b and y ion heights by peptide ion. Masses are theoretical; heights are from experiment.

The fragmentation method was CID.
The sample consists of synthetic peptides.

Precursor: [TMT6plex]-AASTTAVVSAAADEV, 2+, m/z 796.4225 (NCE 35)
  301.207,7.8 b1
  372.244,2.0 b2
  433.193,13.7 y4
  459.276,7.8 b3
  504.230,17.7 y5
  560.324,7.8 b4
  575.267,9.8 y6
  661.372,15.7 b5
  662.299,49.0 y7
  732.409,76.5 b6
  761.368,47.1 y8
  831.477,53.0 b7
  860.436,17.7 y9
  930.546,100.0 b8
  931.473,37.3 y10
  1017.578,11.8 b9
  1032.521,3.9 y11
  1088.615,29.4 b10
  1159.652,29.4 b11
  1220.600,3.9 y13
  1230.689,9.8 b12
  1291.638,3.9 y14
  1345.716,9.8 b13

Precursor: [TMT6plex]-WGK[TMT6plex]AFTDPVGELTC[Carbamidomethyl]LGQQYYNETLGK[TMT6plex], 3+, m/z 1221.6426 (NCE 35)
  376.276,9.0 y1
  415.768,1.0 b3^2
  416.250,2.0 b1
  433.297,17.0 y2
  445.761,1.0 y6^2
  451.287,2.0 b4^2
  473.271,4.0 b2
  524.821,4.0 b5^2
  527.293,5.0 y7^2
  546.381,10.0 y3
  575.345,7.0 b6^2
  608.824,1.0 y8^2
  632.858,95.0 b7^2
  647.429,20.0 y4
  672.854,2.0 y9^2
  730.919,12.0 b9^2
  736.883,2.0 y10^2
  759.429,5.0 b10^2
  776.472,9.0 y5
  821.936,4.0 y12^2
  823.951,28.0 b11^2
  830.529,8.0 b3
  880.493,14.0 b12^2
  890.514,26.0 y6
  901.566,5.0 b4
  931.017,23.0 b13^2
  952.475,6.0 y14^2
  1009.017,5.0 y15^2
  1011.032,19.0 b14^2
  1048.634,7.0 b5
  1053.578,48.0 y7
  1067.574,38.0 b15^2
  1096.085,23.0 b16^2
  1102.049,5.0 y17^2
  1149.682,13.0 b6
  1151.583,7.0 y18^2
  1160.114,37.0 b17^2
  1200.109,100.0 y19^2
  1224.143,4.0 b18^2
  1257.623,4.0 y20^2
  1264.709,61.0 b7
  1305.675,50.0 b19^2
  1308.147,7.0 y21^2
  1344.700,23.0 y9
  1361.762,2.0 b8
  1381.681,3.0 y22^2
  1387.207,28.0 b20^2
  1417.199,6.0 y23^2
  1444.228,16.0 b21^2
  1460.830,18.0 b9
  1472.758,9.0 y10
  1508.749,28.0 b22^2
  1517.852,7.0 b10
  1529.780,53.0 y11
  1559.273,21.0 b23^2
  1595.828,2.0 y24^2
  1615.815,19.0 b24^2
  1624.339,6.0 y25^2
  1642.864,14.0 y12
  1644.326,18.0 b25^2
  1646.894,9.0 b11
  1759.978,14.0 b12
  1802.894,10.0 y13
  1861.026,6.0 b13
  1903.942,16.0 y14

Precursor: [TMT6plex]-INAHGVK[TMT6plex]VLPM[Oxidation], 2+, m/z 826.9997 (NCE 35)
  263.106,2.0 y2
  343.254,2.0 b1
  457.297,3.0 b2
  528.334,3.0 b3
  589.874,8.0 b7^2
  639.408,21.0 b8^2
  665.393,4.0 b4
  695.950,100.0 b9^2
  722.415,3.0 b5
  744.477,4.0 b10^2
  988.606,2.0 y7
  1125.665,2.0 y8
  1277.809,2.0 b8
  1310.745,2.0 y10
  1390.893,7.0 b9

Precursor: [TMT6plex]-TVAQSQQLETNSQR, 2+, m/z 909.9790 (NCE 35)
  303.178,12.0 y2
  331.218,33.0 b1
  390.210,9.0 y3
  430.286,50.0 b2
  488.246,1.0 y8^2
  501.323,51.0 b3
  504.252,14.0 y4
  605.300,86.0 y5
  629.382,65.0 b4
  716.414,33.0 b5
  734.343,44.0 y6
  744.874,1.0 y13^2
  844.473,34.0 b6
  847.427,38.0 y7
  972.531,51.0 b7
  975.485,32.0 y8
  1085.615,54.0 b8
  1103.544,29.0 y9
  1190.576,88.0 y10
  1214.658,92.0 b9
  1315.706,21.0 b10
  1318.635,50.0 y11
  1389.672,100.0 y12
  1429.748,16.0 b11
  1488.740,52.0 y13
  1516.781,7.0 b12
  1644.839,22.0 b13

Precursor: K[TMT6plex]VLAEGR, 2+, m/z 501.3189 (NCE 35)
  175.119,8.0 y1
  232.140,76.0 y2
  273.156,1.0 y5^2
  321.231,1.0 b4^2
  361.183,6.0 y3
  385.752,2.0 b5^2
  414.263,4.0 b6^2
  432.220,5.0 y4
  457.334,22.0 b2
  545.304,4.0 y5
  570.418,29.0 b3
  641.455,25.0 b4
  644.373,2.0 y6
  770.497,100.0 b5
  827.519,16.0 b6

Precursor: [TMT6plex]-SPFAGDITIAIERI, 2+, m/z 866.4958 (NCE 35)
  288.203,4.0 y2
  317.202,24.0 b1
  414.255,5.0 b2
  417.246,3.0 y3
  522.308,3.0 y9^2
  530.330,3.0 y4
  550.819,3.0 y10^2
  561.323,11.0 b3
  586.338,18.0 y11^2
  601.367,19.0 y5
  632.361,11.0 b4
  659.872,4.0 y12^2
  689.382,10.0 b5
  708.398,14.0 y13^2
  714.451,13.0 y6
  800.948,100.0 b13^2
  804.409,74.0 b6
  815.499,28.0 y7
  917.493,11.0 b7
  928.583,88.0 y8
  1018.541,8.0 b8
  1043.609,9.0 y9
  1100.631,19.0 y10
  1131.625,13.0 b9
  1171.668,12.0 y11
  1202.662,15.0 b10
  1315.746,7.0 b11
  1318.737,5.0 y12
  1415.789,57.0 y13
  1444.788,6.0 b12

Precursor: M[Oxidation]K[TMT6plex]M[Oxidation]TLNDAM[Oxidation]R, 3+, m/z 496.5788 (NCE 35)
  175.119,6.2 y1
  253.154,4.7 b2^2
  311.634,1.6 y5^2
  322.154,7.8 y2
  326.672,31.2 b3^2
  368.176,25.0 y6^2
  377.195,35.9 b4^2
  393.191,20.3 y3
  418.700,4.7 y7^2
  433.737,43.8 b5^2
  505.301,32.8 b2
  508.218,18.8 y4
  548.272,18.8 b7^2
  583.791,10.9 b8^2
  622.261,100.0 y5
  652.336,4.7 b3
  657.309,7.8 b9^2
  670.847,15.6 y9^2
  735.345,20.3 y6
  753.384,3.1 b4
  836.393,17.2 y7

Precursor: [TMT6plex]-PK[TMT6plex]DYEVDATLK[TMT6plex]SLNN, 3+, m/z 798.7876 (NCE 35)
  342.744,3.4 b2^2
  360.188,3.4 y3
  400.258,94.8 b3^2
  447.220,3.4 y4
  459.285,3.4 y6^2
  481.789,5.2 b4^2
  509.808,1.7 y7^2
  545.327,6.9 y8^2
  546.310,43.1 b5^2
  595.845,20.7 b6^2
  602.840,3.4 y9^2
  652.375,17.2 y10^2
  653.358,100.0 b7^2
  684.481,8.6 b2
  688.877,48.3 b8^2
  716.896,29.3 y11^2
  739.401,44.8 b9^2
  804.478,10.3 y5
  855.941,3.4 y13^2
  917.562,12.1 y6
  962.571,3.4 b4
  974.572,32.7 b11^2
  1018.088,19.0 b12^2
  1018.609,19.0 y7
  1034.570,3.4 y14^2
  1074.630,20.7 b13^2
  1089.646,25.9 y8
  1091.614,8.6 b5
  1131.651,5.2 b14^2
  1190.682,3.4 b6
  1204.673,8.6 y9
  1303.742,3.4 y10
  1305.709,5.2 b7
  1376.746,3.4 b8
  1432.785,1.7 y11
  1595.848,10.3 y12

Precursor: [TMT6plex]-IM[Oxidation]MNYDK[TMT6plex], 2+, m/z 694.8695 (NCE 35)
  343.254,20.0 b1
  376.276,100.0 y1
  491.303,10.0 y2
  654.366,40.0 y3
  768.409,10.0 y4
  899.449,20.0 y5
  1013.463,60.0 b6
  1046.485,20.0 y6

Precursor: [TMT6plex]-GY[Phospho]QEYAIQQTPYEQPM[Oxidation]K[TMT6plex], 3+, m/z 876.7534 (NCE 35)
  287.192,1.9 b1
  310.686,9.3 y3^2
  374.715,5.6 y4^2
  376.276,42.6 y1
  439.236,3.7 y5^2
  520.768,3.7 y6^2
  523.311,3.7 y2
  530.221,5.6 b2
  569.294,70.3 y7^2
  619.818,38.9 y8^2
  620.364,100.0 y3
  658.280,7.4 b3
  683.847,13.0 y9^2
  747.877,53.7 y10^2
  748.422,51.9 y4
  787.323,22.2 b4
  804.419,31.5 y11^2
  839.937,55.6 y12^2
  921.469,7.4 y13^2
  950.386,20.4 b5
  985.990,5.6 y14^2
  1021.423,31.5 b6
  1040.528,11.1 y6
  1050.020,3.7 y15^2
  1134.507,74.1 b7
  1137.581,98.1 y7
  1171.534,5.6 y16^2
  1238.629,18.5 y8
  1262.566,29.6 b8
  1366.687,7.4 y9
  1390.624,18.5 b9
  1491.672,33.3 b10
  1494.746,1.9 y10

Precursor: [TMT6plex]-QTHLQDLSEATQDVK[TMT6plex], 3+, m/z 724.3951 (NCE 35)
  298.671,2.0 b3^2
  355.213,3.0 b4^2
  358.229,3.0 b1
  359.718,3.0 y4^2
  376.276,58.0 y1
  410.242,4.0 y5^2
  419.243,13.0 b5^2
  459.276,2.0 b2
  475.344,55.0 y2
  476.756,56.0 b6^2
  510.282,1.0 y7^2
  533.298,52.0 b7^2
  553.798,3.0 y8^2
  576.814,32.0 b8^2
  590.371,68.0 y3
  596.335,9.0 b3
  610.340,2.0 y9^2
  641.335,51.0 b9^2
  667.854,11.0 y10^2
  676.854,87.0 b10^2
  709.419,55.0 b4
  727.378,3.0 b11^2
  788.425,2.0 y12^2
  791.407,36.0 b12^2
  819.477,52.0 y5
  837.478,7.0 b5
  848.921,55.0 b13^2
  890.514,29.0 y6
  898.455,100.0 b14^2
  907.478,2.0 y14^2
  952.505,6.0 b6
  1019.557,11.0 y7
  1065.589,9.0 b7
  1106.589,12.0 y8
  1152.621,4.0 b8
  1219.673,4.0 y9
  1281.664,5.0 b9
  1334.700,2.0 y10
  1352.701,5.0 b10
  1453.748,2.0 b11

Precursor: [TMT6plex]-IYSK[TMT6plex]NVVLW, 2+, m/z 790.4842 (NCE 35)
  343.254,4.0 b1
  475.807,2.0 b4^2
  506.318,2.0 b2
  532.829,18.0 b5^2
  582.363,52.0 b6^2
  593.350,1.0 b3
  631.897,100.0 b7^2
  688.439,47.0 b8^2
  987.619,1.0 y6
  1064.651,1.0 b5
  1074.651,3.0 y7
  1163.719,2.0 b6
  1237.714,6.0 y8
  1262.787,2.0 b7

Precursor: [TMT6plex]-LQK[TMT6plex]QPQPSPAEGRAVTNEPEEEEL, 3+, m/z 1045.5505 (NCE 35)
  414.789,3.6 b3^2
  471.313,1.8 b2
  478.818,21.4 b4^2
  519.230,1.8 y4
  527.345,1.8 b5^2
  591.374,62.5 b6^2
  639.900,5.4 b7^2
  683.416,30.4 b8^2
  731.943,3.6 b9^2
  745.325,35.7 y6
  767.461,8.9 b10^2
  801.368,3.6 y14^2
  828.571,8.9 b3
  831.983,12.5 b11^2
  860.493,1.8 b12^2
  885.413,5.4 y16^2
  928.929,8.9 y17^2
  938.544,12.5 b13^2
  956.629,32.1 b4
  974.062,8.9 b14^2
  977.455,8.9 y18^2
  988.411,8.9 y8
  1023.597,23.2 b15^2
  1074.120,3.6 b16^2
  1089.458,7.1 y9
  1131.142,30.4 b17^2
  1154.040,5.4 y21^2
  1181.741,25.0 b6
  1195.663,100.0 b18^2
  1244.190,8.9 b19^2
  1308.711,7.1 b20^2
  1332.669,3.6 y22^2
  1365.825,8.9 b8
  1373.232,17.9 b21^2
  1437.754,19.6 b22^2
  1472.686,14.3 y13
  1601.729,1.8 y14
  1662.958,1.8 b11
  1769.819,7.1 y16
  1953.904,10.7 y18